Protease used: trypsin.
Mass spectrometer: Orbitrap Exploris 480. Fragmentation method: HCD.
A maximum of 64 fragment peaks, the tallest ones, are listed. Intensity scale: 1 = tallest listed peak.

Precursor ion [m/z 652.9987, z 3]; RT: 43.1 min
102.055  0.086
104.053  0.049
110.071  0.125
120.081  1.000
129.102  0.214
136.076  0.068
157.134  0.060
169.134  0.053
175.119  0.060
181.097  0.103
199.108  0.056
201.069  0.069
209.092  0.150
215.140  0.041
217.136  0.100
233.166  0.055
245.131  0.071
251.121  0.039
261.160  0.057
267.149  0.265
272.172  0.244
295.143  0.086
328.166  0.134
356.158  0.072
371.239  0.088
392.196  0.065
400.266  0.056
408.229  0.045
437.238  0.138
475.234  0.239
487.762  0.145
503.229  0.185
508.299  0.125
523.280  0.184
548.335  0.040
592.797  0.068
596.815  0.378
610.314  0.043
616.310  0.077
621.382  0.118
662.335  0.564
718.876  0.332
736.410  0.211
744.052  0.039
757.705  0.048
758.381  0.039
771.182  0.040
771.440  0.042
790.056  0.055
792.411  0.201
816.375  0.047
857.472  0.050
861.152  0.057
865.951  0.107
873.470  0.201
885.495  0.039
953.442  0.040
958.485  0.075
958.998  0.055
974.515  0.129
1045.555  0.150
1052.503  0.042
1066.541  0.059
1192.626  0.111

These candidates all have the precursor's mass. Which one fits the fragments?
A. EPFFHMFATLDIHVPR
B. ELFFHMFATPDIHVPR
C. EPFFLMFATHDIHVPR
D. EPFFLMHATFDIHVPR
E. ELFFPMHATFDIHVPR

Selected: C, EPFFLMFATHDIHVPR. Totals of matched b and y ions: 9 for A, 6 for B, 18 for C, 12 for D and 9 for E.

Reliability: very strong, 99%
Peak annotations: 175.119 y1 +R | 272.172 y2 +P | 371.239 y3 +V | 508.299 y4 +H | 621.382 y5 +I | 736.410 y6 +D | 873.470 y7 +H | 437.238 y7++ | 974.515 y8 +T | 487.762 y8++ | 1045.555 y9 +A | 523.280 y9++ | 1192.626 y10 +F | 596.815 y10++ | 662.335 y11++ +M | 718.876 y12++ +L | 792.411 y13++ +F | 865.951 y14++ +F | 209.092 b2-H2O | 356.158 b3-H2O | 503.229 b4-H2O | 616.310 b5-H2O | 102.055 a1 | 199.108 a2 | 217.136 int(LM-CO) | 233.166 int(FL-CO) | 245.131 int(LM) | 261.160 int(FL) | 267.149 int(FF-CO) | 295.143 int(FF) | 392.196 int(PFF) | 408.229 int(FFL) | 104.053 imm M | 110.071 imm H | 120.081 imm F